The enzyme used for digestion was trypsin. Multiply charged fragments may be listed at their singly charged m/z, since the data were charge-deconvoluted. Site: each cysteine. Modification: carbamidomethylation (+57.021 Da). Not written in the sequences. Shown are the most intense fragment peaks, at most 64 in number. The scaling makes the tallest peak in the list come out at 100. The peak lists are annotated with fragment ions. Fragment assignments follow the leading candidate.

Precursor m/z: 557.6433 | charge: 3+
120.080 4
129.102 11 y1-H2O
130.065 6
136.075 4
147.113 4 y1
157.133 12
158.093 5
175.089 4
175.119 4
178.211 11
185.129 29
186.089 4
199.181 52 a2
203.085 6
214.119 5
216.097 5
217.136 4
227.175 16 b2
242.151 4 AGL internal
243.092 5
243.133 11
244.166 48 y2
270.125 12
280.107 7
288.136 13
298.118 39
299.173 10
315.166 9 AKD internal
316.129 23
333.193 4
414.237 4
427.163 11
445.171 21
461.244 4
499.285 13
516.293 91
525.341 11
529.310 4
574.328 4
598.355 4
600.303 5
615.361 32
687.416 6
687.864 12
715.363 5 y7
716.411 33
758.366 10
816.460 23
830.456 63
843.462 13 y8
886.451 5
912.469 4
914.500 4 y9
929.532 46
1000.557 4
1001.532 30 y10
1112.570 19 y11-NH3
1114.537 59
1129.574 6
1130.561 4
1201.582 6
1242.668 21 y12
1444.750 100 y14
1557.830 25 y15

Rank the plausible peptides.
1) IIAMLQSAKDDAGLPK - firm

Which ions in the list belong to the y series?
y1, y2, y7, y8, y9, y10, y12, y14 and y15.

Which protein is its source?
N-acetyl-D-glucosamine kinase (LOC113495493, A0A7E5VPI1, Trichoplusia ni), residues 47 to 62.

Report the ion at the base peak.
m/z 1444.750: y14, the last 14 residues (AMLQSAKDDAGLPK), charge 1+.